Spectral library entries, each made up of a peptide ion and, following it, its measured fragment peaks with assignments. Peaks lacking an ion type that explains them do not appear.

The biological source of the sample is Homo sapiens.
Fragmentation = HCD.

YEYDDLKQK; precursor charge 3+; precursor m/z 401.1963
129.10 28 y1-H2O
130.09 5 y1-NH3
136.08 100 Imm-Y
147.11 5 y1
242.19 3 internal-LK
251.10 3 internal-YD-CO
257.16 8 y2-H2O
258.14 10 y2-NH3
258.68 2 y4(2+)
265.12 23 a2
275.10 4 b2-H2O
275.17 7 y2
279.10 5 internal-YD
293.11 5 b2
385.26 2 y3-H2O
386.24 1 y3-NH3
394.12 6 internal-YDD
403.27 8 y3
516.35 5 y4
631.38 6 y5
746.41 6 y6
How sure: confident

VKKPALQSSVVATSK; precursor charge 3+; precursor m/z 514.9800
129.10 100 y1-H2O
130.09 7 y1-NH3
147.11 21 y1
234.14 5 y2
335.19 8 y3
406.23 21 y4
505.30 26 y5
594.33 5 y12(2+)
604.36 15 y6
658.38 25 y13(2+)
691.40 18 y7
722.42 7 y14(2+)
778.43 39 y8
889.46 5 y9-NH3
How sure: confident

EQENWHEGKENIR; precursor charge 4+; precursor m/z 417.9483
110.07 53 Imm-H
158.09 8 y1-NH3
159.09 56 Imm-W
175.12 67 y1
186.12 14 internal-GK
226.08 18 internal-EN-H2O
239.11 17 internal-HE-CO
240.10 64 b2-H2O
241.08 25 b2-NH3
244.09 7 internal-EN
249.10 15 internal-HE-H2O
267.11 28 internal-HE
271.18 6 y2-NH3
288.20 34 y2
324.15 19 internal-WH
358.71 11 y6(2+)
385.22 16 y3-NH3
402.25 82 y3
414.22 14 y7-H2O(2+)
453.19 6 internal-WHE
491.76 30 y8(2+)
513.28 20 y4-H2O
531.29 100 y4
642.36 6 y5-NH3
659.38 8 y5
716.40 56 y6
827.43 11 y7-H2O
845.45 25 y7
How sure: confident

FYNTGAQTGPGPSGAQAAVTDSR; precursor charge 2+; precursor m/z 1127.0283
175.12 7 y1
216.10 7 internal-NT
262.15 56 y2
283.14 7 a2
377.18 10 y3
478.23 67 y4
577.29 32 y5
637.27 14 b6-NH3
648.33 18 y6
657.31 9 y14(2+)
719.36 34 y7
765.32 16 b7-NH3
866.36 10 b8-NH3
923.40 12 b9-NH3
940.41 10 b9
975.49 18 y10
1118.01 13 precursor-H2O(2+)
1118.53 26 precursor-NH3(2+)
1159.56 41 y12
1313.65 87 y14
1370.67 100 y15
1471.71 49 y16
1516.71 12 b16-H2O
1599.75 27 y17
How sure: confident

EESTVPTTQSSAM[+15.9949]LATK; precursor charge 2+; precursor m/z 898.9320
129.10 3 y1-H2O
199.11 3 internal-PT
241.08 5 b2-H2O
248.16 2 y2
259.09 9 b2
328.11 6 b3-H2O
393.14 20 internal-SSAM[+15.9949]
417.19 3 internal-ESTV
428.21 2 internal-PTTQ
429.16 31 b4-H2O
447.17 7 b4
518.25 11 a5
528.23 15 b5-H2O
546.23 7 b5
617.31 3 y12-H2O(2+)
626.31 23 y12(2+)
650.35 2 y6
675.85 2 y13(2+)
824.42 7 y8
890.42 2 precursor-NH3(2+)
1053.53 8 y10
1154.57 2 y11
1187.63 36 y12-CH4SO
1233.61 5 y12-H2O
1251.62 100 y12
1350.70 5 y13
How sure: confident